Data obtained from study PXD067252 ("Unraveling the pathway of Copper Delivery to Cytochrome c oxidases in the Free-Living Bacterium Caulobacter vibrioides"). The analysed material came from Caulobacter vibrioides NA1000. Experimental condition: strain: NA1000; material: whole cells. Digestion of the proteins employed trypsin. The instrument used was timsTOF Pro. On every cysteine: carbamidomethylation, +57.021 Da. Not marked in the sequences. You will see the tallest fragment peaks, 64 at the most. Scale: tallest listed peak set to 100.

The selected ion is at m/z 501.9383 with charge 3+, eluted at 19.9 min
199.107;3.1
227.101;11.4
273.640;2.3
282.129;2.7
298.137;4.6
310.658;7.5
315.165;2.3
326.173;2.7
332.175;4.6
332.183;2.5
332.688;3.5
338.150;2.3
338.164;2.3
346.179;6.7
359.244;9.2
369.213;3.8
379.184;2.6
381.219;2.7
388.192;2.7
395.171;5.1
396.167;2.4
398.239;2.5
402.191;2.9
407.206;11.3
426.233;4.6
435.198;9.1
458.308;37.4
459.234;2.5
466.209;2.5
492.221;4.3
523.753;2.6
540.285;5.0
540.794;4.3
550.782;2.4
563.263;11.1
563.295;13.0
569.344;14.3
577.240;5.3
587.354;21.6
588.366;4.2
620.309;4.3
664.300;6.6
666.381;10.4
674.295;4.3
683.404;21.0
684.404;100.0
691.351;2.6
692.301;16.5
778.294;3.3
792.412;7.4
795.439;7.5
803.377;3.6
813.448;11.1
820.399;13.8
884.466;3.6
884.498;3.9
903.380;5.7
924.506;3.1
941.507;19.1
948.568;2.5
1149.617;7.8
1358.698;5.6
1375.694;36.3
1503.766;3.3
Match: KPEAHGAEPEVALR, probability 0.99
Mods: none
Chemical formula: C65H106N20O21
Cleavages seen: 10 of 13
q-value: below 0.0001
Protein: Zinc-finger pilus regulatory protein ZitP (zitP, A0A0H3CAB7)
Location: 269-282
Peak labels: 199.11 [int(PE-CO)] | 227.10 [int(PE)] | 273.64 [b5-NH3^2] | 310.66 [b6^2] | 326.17 [int(PEV)] | 346.18 [b7^2] | 359.24 [y3] | 395.17 [int(EAHG)] | 398.24 [a4] | 402.19 [b8-NH3^2] | 426.23 [b4] | 435.20 [int(PEAH)] | 458.31 [y4] | 459.23 [b9^2] | 492.22 [int(PEAHG)] | 523.75 [b10^2] | 563.30 [b5] | 569.34 [y5-H2O] | 587.35 [y5] | 620.31 [b6] | 666.38 [y6-H2O] | 684.40 [y6] | 691.35 [b7] | 795.44 [y7-H2O] | 803.38 [b8-NH3] | 813.45 [y7] | 820.40 [b8] | 884.50 [y8] | 941.51 [y9] | 1149.62 [y11] | 1375.69 [y13]